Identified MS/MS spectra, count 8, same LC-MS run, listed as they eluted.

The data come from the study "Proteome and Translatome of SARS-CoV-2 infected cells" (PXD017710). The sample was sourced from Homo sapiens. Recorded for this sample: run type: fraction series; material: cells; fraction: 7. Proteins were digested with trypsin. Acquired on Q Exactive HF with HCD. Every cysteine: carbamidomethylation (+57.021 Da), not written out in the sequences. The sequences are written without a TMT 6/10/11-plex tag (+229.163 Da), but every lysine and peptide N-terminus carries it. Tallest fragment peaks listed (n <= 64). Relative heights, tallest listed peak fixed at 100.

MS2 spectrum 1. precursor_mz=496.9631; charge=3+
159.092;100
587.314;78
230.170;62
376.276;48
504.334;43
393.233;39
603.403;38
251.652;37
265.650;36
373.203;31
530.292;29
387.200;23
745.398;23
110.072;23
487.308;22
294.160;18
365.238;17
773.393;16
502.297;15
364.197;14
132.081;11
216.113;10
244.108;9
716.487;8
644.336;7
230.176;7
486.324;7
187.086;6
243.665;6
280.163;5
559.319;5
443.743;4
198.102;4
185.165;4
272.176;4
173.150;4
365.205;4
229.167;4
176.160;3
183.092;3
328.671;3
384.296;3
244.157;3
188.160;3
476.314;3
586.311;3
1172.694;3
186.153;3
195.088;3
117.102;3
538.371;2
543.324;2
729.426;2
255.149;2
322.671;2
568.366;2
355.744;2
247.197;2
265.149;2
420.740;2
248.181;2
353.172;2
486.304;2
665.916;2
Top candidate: YHGWIVQK
Match probability: 99%
Marked peaks:
159.092;100 [immonium W]
587.314;78 [b3+]
230.170;62 [whole tag]
376.276;48 [y1+]
504.334;43 [y2+]
393.233;39 [b1+]
603.403;38 [y3+]
251.652;37 [n/a]
265.650;36 [b2++]
373.203;31 [n/a]
530.292;29 [b2+]
387.200;23 [b4++]
745.398;23 [a4+]
110.072;23 [immonium H]
487.308;22 [y2-NH3+]
294.160;18 [b3++]
365.238;17 [a1+]
773.393;16 [b4+]
502.297;15 [a2+]
364.197;14 [n/a]
132.081;11 [n/a]
216.113;10 [GW-CO internal]
244.108;9 [GW internal]
716.487;8 [y4+]
644.336;7 [n/a]
230.176;7 [n/a]
486.324;7 [y2-H2O+]
187.086;6 [n/a]
243.665;6 [n/a]
280.163;5 [n/a]
559.319;5 [a3+]
443.743;4 [b5++]
198.102;4 [n/a]
185.165;4 [n/a]
272.176;4 [n/a]
173.150;4 [n/a]
365.205;4 [n/a]
229.167;4 [n/a]
176.160;3 [n/a]
183.092;3 [n/a]
328.671;3 [n/a]
384.296;3 [n/a]
244.157;3 [y2-NH3++]
188.160;3 [n/a]
476.314;3 [n/a]
586.311;3 [n/a]
1172.694;3 [n/a]
186.153;3 [n/a]
195.088;3 [HG internal]
117.102;3 [n/a]
538.371;2 [n/a]
543.324;2 [n/a]
729.426;2 [n/a]
255.149;2 [n/a]
322.671;2 [n/a]
568.366;2 [n/a]
355.744;2 [n/a]
247.197;2 [n/a]
265.149;2 [n/a]
420.740;2 [n/a]
248.181;2 [n/a]
353.172;2 [n/a]
486.304;2 [n/a]
665.916;2 [n/a]

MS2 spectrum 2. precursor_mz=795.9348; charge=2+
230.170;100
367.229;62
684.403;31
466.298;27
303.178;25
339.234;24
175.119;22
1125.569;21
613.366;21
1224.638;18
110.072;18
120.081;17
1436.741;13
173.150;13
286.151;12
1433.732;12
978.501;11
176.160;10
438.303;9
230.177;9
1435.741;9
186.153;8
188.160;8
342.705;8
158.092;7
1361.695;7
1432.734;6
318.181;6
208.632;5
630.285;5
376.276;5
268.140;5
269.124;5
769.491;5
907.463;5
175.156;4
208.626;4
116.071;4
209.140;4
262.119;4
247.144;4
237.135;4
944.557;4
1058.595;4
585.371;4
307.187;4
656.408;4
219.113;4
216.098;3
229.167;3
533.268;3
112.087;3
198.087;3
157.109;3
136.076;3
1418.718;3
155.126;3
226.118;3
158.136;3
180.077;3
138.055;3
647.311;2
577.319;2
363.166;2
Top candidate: HVFAIFNTEQR
Match probability: 99%
Marked peaks:
230.170;100 [whole tag]
367.229;62 [b1+]
684.403;31 [b4+]
466.298;27 [b2+]
303.178;25 [y2+]
339.234;24 [a1+]
175.119;22 [y1+]
1125.569;21 [y9+]
613.366;21 [b3+]
1224.638;18 [y10+]
110.072;18 [immonium H]
120.081;17 [immonium F]
1436.741;13 [n/a]
173.150;13 [n/a]
286.151;12 [y2-NH3+]
1433.732;12 [n/a]
978.501;11 [y8+]
176.160;10 [n/a]
438.303;9 [a2+]
230.177;9 [n/a]
1435.741;9 [n/a]
186.153;8 [n/a]
188.160;8 [n/a]
342.705;8 [n/a]
158.092;7 [y1-NH3+]
1361.695;7 [n/a]
1432.734;6 [n/a]
318.181;6 [VFA internal]
208.632;5 [n/a]
630.285;5 [y5-NH3+]
376.276;5 [n/a]
268.140;5 [n/a]
269.124;5 [n/a]
769.491;5 [n/a]
907.463;5 [y7+]
175.156;4 [n/a]
208.626;4 [n/a]
116.071;4 [n/a]
209.140;4 [n/a]
262.119;4 [FN internal]
247.144;4 [VF internal]
237.135;4 [n/a]
944.557;4 [b6+]
1058.595;4 [b7+]
585.371;4 [a3+]
307.187;4 [n/a]
656.408;4 [a4+]
219.113;4 [FA internal]
216.098;3 [NT internal]
229.167;3 [n/a]
533.268;3 [y4+]
112.087;3 [immonium R-NH3]
198.087;3 [NT-H2O internal]
157.109;3 [y1-H2O+]
136.076;3 [n/a]
1418.718;3 [n/a]
155.126;3 [n/a]
226.118;3 [n/a]
158.136;3 [n/a]
180.077;3 [n/a]
138.055;3 [n/a]
647.311;2 [y5+]
577.319;2 [n/a]
363.166;2 [FNT internal]

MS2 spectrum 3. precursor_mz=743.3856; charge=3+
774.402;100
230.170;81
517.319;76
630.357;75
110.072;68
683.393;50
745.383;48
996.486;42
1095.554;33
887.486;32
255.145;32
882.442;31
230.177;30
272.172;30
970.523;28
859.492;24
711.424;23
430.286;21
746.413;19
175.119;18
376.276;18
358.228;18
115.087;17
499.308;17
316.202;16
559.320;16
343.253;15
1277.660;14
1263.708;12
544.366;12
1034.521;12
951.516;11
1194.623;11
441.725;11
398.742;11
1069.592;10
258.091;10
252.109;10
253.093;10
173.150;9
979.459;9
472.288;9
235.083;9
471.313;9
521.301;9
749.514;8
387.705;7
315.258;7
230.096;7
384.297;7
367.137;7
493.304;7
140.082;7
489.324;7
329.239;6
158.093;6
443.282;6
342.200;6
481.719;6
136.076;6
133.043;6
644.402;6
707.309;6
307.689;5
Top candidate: LSSPCIM(ox)VVNHDASSIPR
Match probability: 99%
Marked peaks:
774.402;100 [b5+]
230.170;81 [whole tag]
517.319;76 [b3+]
630.357;75 [y6+]
110.072;68 [immonium H]
683.393;50 [n/a]
745.383;48 [y7+]
996.486;42 [y9+]
1095.554;33 [y10+]
887.486;32 [b6+]
255.145;32 [y2-NH3+]
882.442;31 [y8+]
230.177;30 [n/a]
272.172;30 [y2+]
970.523;28 [b7-CH4SO+]
859.492;24 [a6+]
711.424;23 [n/a]
430.286;21 [b2+]
746.413;19 [n/a]
175.119;18 [y1+]
376.276;18 [n/a]
358.228;18 [n/a]
115.087;17 [n/a]
499.308;17 [b3-H2O+]
316.202;16 [n/a]
559.320;16 [y5+]
343.253;15 [b1+]
1277.660;14 [y12-CH4SO+]
1263.708;12 [n/a]
544.366;12 [n/a]
1034.521;12 [b7+]
951.516;11 [n/a]
1194.623;11 [y11+]
441.725;11 [y8++]
398.742;11 [n/a]
1069.592;10 [b8-CH4SO+]
258.091;10 [PC internal]
252.109;10 [NH internal]
253.093;10 [HD internal]
173.150;9 [n/a]
979.459;9 [y9-NH3+]
472.288;9 [y4+]
235.083;9 [n/a]
471.313;9 [n/a]
521.301;9 [n/a]
749.514;8 [n/a]
387.705;7 [n/a]
315.258;7 [a1+]
230.096;7 [PC-CO internal]
384.297;7 [n/a]
367.137;7 [NHD internal]
493.304;7 [n/a]
140.082;7 [n/a]
489.324;7 [a3+]
329.239;6 [n/a]
158.093;6 [y1-NH3+]
443.282;6 [n/a]
342.200;6 [n/a]
481.719;6 [n/a]
136.076;6 [n/a]
133.043;6 [immonium C(cam)]
644.402;6 [n/a]
707.309;6 [n/a]
307.689;5 [n/a]

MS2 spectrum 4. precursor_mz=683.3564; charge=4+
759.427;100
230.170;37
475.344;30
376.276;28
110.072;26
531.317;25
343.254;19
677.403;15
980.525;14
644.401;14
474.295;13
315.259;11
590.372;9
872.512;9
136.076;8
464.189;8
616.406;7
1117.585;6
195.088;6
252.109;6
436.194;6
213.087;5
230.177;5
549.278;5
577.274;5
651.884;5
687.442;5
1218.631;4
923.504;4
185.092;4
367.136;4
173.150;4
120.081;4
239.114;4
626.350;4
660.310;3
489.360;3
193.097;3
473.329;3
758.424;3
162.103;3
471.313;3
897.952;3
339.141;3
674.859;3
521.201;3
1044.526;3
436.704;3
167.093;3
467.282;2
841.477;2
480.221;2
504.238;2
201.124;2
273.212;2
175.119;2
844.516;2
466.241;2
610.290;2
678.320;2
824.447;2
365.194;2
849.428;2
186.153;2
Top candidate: IMGLDLPDGGHLTHGYM(ox)SDVK
Match probability: 99%
Marked peaks:
759.427;100 [b5+]
230.170;37 [whole tag]
475.344;30 [y2+]
376.276;28 [y1+]
110.072;26 [immonium H]
531.317;25 [b3+]
343.254;19 [b1+]
677.403;15 [y4+]
980.525;14 [y7-CH4SO+]
644.401;14 [b4+]
474.295;13 [b2+]
315.259;11 [a1+]
590.372;9 [y3+]
872.512;9 [b6+]
136.076;8 [immonium Y]
464.189;8 [PDGGH internal]
616.406;7 [a4+]
1117.585;6 [y8-CH4SO+]
195.088;6 [GH internal]
252.109;6 [GGH internal]
436.194;6 [n/a]
213.087;5 [PD internal]
230.177;5 [n/a]
549.278;5 [n/a]
577.274;5 [PDGGHL internal]
651.884;5 [n/a]
687.442;5 [n/a]
1218.631;4 [y9-CH4SO+]
923.504;4 [y6-CH4SO+]
185.092;4 [PD-CO internal]
367.136;4 [DGGH internal]
173.150;4 [n/a]
120.081;4 [n/a]
239.114;4 [TH internal]
626.350;4 [n/a]
660.310;3 [n/a]
489.360;3 [n/a]
193.097;3 [n/a]
473.329;3 [n/a]
758.424;3 [n/a]
162.103;3 [n/a]
471.313;3 [n/a]
897.952;3 [n/a]
339.141;3 [n/a]
674.859;3 [n/a]
521.201;3 [n/a]
1044.526;3 [y7+]
436.704;3 [n/a]
167.093;3 [GH-CO internal]
467.282;2 [n/a]
841.477;2 [n/a]
480.221;2 [n/a]
504.238;2 [n/a]
201.124;2 [n/a]
273.212;2 [n/a]
175.119;2 [n/a]
844.516;2 [a6+]
466.241;2 [n/a]
610.290;2 [n/a]
678.320;2 [n/a]
824.447;2 [y5+]
365.194;2 [GGHL internal]
849.428;2 [n/a]
186.153;2 [n/a]

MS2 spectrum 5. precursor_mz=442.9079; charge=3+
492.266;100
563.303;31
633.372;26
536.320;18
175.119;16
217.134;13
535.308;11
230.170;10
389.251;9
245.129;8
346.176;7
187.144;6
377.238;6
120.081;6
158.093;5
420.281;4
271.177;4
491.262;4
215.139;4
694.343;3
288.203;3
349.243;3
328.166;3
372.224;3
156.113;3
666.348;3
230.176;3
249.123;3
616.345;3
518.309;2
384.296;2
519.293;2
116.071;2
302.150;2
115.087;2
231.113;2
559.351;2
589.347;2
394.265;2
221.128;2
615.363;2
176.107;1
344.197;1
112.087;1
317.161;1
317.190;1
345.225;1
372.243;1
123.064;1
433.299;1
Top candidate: FDAMPFTLR
Match probability: 99%
Marked peaks:
492.266;100 [b2+]
563.303;31 [b3+]
633.372;26 [y5+]
536.320;18 [y4+]
175.119;16 [y1+]
217.134;13 [PF-CO internal]
535.308;11 [a3+]
230.170;10 [whole tag]
389.251;9 [y3+]
245.129;8 [PF internal]
346.176;7 [PFT internal]
187.144;6 [TL-CO internal]
377.238;6 [b1+]
120.081;6 [immonium F]
158.093;5 [y1-NH3+]
420.281;4 [n/a]
271.177;4 [y2-NH3+]
491.262;4 [n/a]
215.139;4 [TL internal]
694.343;3 [b4+]
288.203;3 [y2+]
349.243;3 [a1+]
328.166;3 [PFT-H2O internal]
372.224;3 [y3-NH3+]
156.113;3 [n/a]
666.348;3 [a4+]
230.176;3 [n/a]
249.123;3 [FT internal]
616.345;3 [y5-NH3+]
518.309;2 [y4-H2O+]
384.296;2 [n/a]
519.293;2 [y4-NH3+]
116.071;2 [n/a]
302.150;2 [n/a]
115.087;2 [n/a]
231.113;2 [FT-H2O internal]
559.351;2 [n/a]
589.347;2 [n/a]
394.265;2 [n/a]
221.128;2 [FT-CO internal]
615.363;2 [y5-H2O+]
176.107;1 [n/a]
344.197;1 [n/a]
112.087;1 [immonium R-NH3]
317.161;1 [n/a]
317.190;1 [y5++]
345.225;1 [n/a]
372.243;1 [n/a]
123.064;1 [n/a]
433.299;1 [n/a]

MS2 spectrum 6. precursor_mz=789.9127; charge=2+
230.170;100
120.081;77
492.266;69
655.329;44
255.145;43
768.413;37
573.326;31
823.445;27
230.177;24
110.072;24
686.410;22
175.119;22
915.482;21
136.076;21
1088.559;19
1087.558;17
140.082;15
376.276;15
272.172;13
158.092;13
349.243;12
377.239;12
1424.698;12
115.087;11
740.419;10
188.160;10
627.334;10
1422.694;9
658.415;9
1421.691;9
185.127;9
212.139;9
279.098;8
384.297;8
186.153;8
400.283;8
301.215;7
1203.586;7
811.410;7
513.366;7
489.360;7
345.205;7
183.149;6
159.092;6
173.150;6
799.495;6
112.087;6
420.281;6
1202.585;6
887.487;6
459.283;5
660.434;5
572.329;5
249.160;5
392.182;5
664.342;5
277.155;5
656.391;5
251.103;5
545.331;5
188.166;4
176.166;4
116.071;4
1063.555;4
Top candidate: FDYIFFTGSPR
Match probability: 99%
Marked peaks:
230.170;100 [whole tag]
120.081;77 [immonium F]
492.266;69 [b2+]
655.329;44 [b3+]
255.145;43 [y2-NH3+]
768.413;37 [b4+]
573.326;31 [n/a]
823.445;27 [n/a]
230.177;24 [n/a]
110.072;24 [n/a]
686.410;22 [n/a]
175.119;22 [y1+]
915.482;21 [b5+]
136.076;21 [immonium Y]
1088.559;19 [y9+ isotope]
1087.558;17 [y9+]
140.082;15 [n/a]
376.276;15 [n/a]
272.172;13 [y2+]
158.092;13 [y1-NH3+]
349.243;12 [a1+]
377.239;12 [b1+]
1424.698;12 [n/a]
115.087;11 [n/a]
740.419;10 [a4+]
188.160;10 [n/a]
627.334;10 [a3+]
1422.694;9 [n/a]
658.415;9 [n/a]
1421.691;9 [n/a]
185.127;9 [n/a]
212.139;9 [n/a]
279.098;8 [DY internal]
384.297;8 [n/a]
186.153;8 [n/a]
400.283;8 [n/a]
301.215;7 [n/a]
1203.586;7 [y10+ isotope]
811.410;7 [y7+]
513.366;7 [n/a]
489.360;7 [n/a]
345.205;7 [n/a]
183.149;6 [n/a]
159.092;6 [n/a]
173.150;6 [n/a]
799.495;6 [n/a]
112.087;6 [immonium R-NH3]
420.281;6 [n/a]
1202.585;6 [y10+]
887.487;6 [a5+]
459.283;5 [n/a]
660.434;5 [n/a]
572.329;5 [n/a]
249.160;5 [YI-CO internal]
392.182;5 [DYI internal]
664.342;5 [y6+]
277.155;5 [YI internal]
656.391;5 [n/a]
251.103;5 [DY-CO internal]
545.331;5 [n/a]
188.166;4 [n/a]
176.166;4 [n/a]
116.071;4 [n/a]
1063.555;4 [n/a]

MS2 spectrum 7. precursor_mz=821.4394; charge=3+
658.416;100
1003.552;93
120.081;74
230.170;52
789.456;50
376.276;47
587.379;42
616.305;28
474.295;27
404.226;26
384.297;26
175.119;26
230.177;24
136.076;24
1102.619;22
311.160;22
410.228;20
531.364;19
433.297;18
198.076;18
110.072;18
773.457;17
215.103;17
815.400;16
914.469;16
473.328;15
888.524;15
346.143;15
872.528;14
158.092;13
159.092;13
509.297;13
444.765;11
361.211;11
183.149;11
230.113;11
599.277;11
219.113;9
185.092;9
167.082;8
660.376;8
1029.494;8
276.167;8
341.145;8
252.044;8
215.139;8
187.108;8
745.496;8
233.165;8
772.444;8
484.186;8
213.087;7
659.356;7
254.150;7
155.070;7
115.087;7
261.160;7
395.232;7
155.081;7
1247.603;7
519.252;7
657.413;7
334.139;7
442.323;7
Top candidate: MLIAMVDVIFADVAQPDQTR
Match probability: 99%
Marked peaks:
658.416;100 [b4+]
1003.552;93 [b7+]
120.081;74 [immonium F]
230.170;52 [whole tag]
789.456;50 [b5+]
376.276;47 [n/a]
587.379;42 [b3+]
616.305;28 [y5+]
474.295;27 [b2+]
404.226;26 [y3+]
384.297;26 [n/a]
175.119;26 [y1+]
230.177;24 [n/a]
136.076;24 [n/a]
1102.619;22 [b8+]
311.160;22 [n/a]
410.228;20 [n/a]
531.364;19 [n/a]
433.297;18 [n/a]
198.076;18 [n/a]
110.072;18 [n/a]
773.457;17 [n/a]
215.103;17 [VD internal]
815.400;16 [y7+]
914.469;16 [y8+]
473.328;15 [n/a]
888.524;15 [b6+]
346.143;15 [MVD internal]
872.528;14 [n/a]
158.092;13 [y1-NH3+]
159.092;13 [n/a]
509.297;13 [n/a]
444.765;11 [n/a]
361.211;11 [b1+]
183.149;11 [n/a]
230.113;11 [QT internal]
599.277;11 [y5-NH3+]
219.113;9 [FA internal]
185.092;9 [PD-CO internal]
167.082;8 [n/a]
660.376;8 [n/a]
1029.494;8 [y9+]
276.167;8 [y2+]
341.145;8 [QPD internal]
252.044;8 [n/a]
215.139;8 [n/a]
187.108;8 [VD-CO internal]
745.496;8 [n/a]
233.165;8 [IF-CO internal]
772.444;8 [n/a]
484.186;8 [n/a]
213.087;7 [PD internal]
659.356;7 [n/a]
254.150;7 [n/a]
155.070;7 [n/a]
115.087;7 [n/a]
261.160;7 [IF internal]
395.232;7 [n/a]
155.081;7 [n/a]
1247.603;7 [y11+]
519.252;7 [y4+]
657.413;7 [n/a]
334.139;7 [FAD internal]
442.323;7 [n/a]

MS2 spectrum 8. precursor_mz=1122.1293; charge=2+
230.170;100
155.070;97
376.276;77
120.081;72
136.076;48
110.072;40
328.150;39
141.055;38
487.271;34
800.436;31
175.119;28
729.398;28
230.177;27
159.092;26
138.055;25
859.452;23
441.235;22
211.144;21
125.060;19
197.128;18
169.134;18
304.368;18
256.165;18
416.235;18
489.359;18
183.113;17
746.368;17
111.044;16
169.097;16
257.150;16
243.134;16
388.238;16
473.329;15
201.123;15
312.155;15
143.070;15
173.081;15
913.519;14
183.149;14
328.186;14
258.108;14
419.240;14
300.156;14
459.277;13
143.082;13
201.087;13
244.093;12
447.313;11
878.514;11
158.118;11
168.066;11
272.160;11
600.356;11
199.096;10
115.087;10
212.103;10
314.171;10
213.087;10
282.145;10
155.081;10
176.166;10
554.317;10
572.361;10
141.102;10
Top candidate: GEAIEAILAALEVVSEPFR
Match probability: 90%
Marked peaks:
230.170;100 [whole tag]
155.070;97 [n/a]
376.276;77 [n/a]
120.081;72 [immonium F]
136.076;48 [n/a]
110.072;40 [n/a]
328.150;39 [n/a]
141.055;38 [n/a]
487.271;34 [b3+]
800.436;31 [b6+]
175.119;28 [y1+]
729.398;28 [b5+]
230.177;27 [n/a]
159.092;26 [n/a]
138.055;25 [n/a]
859.452;23 [n/a]
441.235;22 [n/a]
211.144;21 [n/a]
125.060;19 [n/a]
197.128;18 [n/a]
169.134;18 [n/a]
304.368;18 [n/a]
256.165;18 [n/a]
416.235;18 [b2+]
489.359;18 [n/a]
183.113;17 [n/a]
746.368;17 [n/a]
111.044;16 [n/a]
169.097;16 [n/a]
257.150;16 [n/a]
243.134;16 [n/a]
388.238;16 [a2+]
473.329;15 [n/a]
201.123;15 [n/a]
312.155;15 [n/a]
143.070;15 [n/a]
173.081;15 [n/a]
913.519;14 [b7+]
183.149;14 [n/a]
328.186;14 [n/a]
258.108;14 [n/a]
419.240;14 [y3+]
300.156;14 [n/a]
459.277;13 [a3+]
143.082;13 [n/a]
201.087;13 [n/a]
244.093;12 [n/a]
447.313;11 [n/a]
878.514;11 [n/a]
158.118;11 [n/a]
168.066;11 [n/a]
272.160;11 [n/a]
600.356;11 [b4+]
199.096;10 [n/a]
115.087;10 [n/a]
212.103;10 [n/a]
314.171;10 [n/a]
213.087;10 [n/a]
282.145;10 [n/a]
155.081;10 [n/a]
176.166;10 [n/a]
554.317;10 [n/a]
572.361;10 [a4+]
141.102;10 [n/a]